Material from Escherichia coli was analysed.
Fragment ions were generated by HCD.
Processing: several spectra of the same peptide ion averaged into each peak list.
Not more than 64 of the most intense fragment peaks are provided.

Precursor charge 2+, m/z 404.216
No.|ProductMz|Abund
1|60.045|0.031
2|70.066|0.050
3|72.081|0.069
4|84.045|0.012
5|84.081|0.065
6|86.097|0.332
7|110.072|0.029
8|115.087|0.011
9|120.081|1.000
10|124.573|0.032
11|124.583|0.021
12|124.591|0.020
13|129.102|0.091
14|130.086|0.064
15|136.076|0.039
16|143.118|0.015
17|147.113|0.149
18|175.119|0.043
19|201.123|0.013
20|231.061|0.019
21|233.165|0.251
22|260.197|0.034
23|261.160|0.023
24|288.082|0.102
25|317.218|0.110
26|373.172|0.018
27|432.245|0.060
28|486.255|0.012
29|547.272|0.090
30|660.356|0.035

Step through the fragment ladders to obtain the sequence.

The precursor is at m/z 404.216, its charge is 2+, and its neutral mass is 806.417 Da.

Start at 19.018 (water plus a proton) and follow the y series from the C-terminus:
y1 147.113: +128.095 = K
y2 260.197: +113.084 = L/I
y3 317.218: +57.021 = G
y4 432.245: +115.027 = D
y5 547.272: +115.027 = D
y6 660.356: +113.084 = L/I
Subtracting the last y ion from MH+: 147.07 = F

Peptide match FLDDGLK; calc. mass 806.417 Da. The masses do not tell L from I, so that choice is not read from the ladders.

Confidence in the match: 0.99
What each peak is:
120.081	immonium F
86.097	immonium L/I
233.165	a2
147.113	y1
317.218	y3
288.082	DDG internal
129.102	y1-H2O
547.272	y5
84.081	immonium K-NH3
130.086	y1-NH3
432.245	y4
660.356	y6
260.197	y2
261.160	b2
231.061	DD internal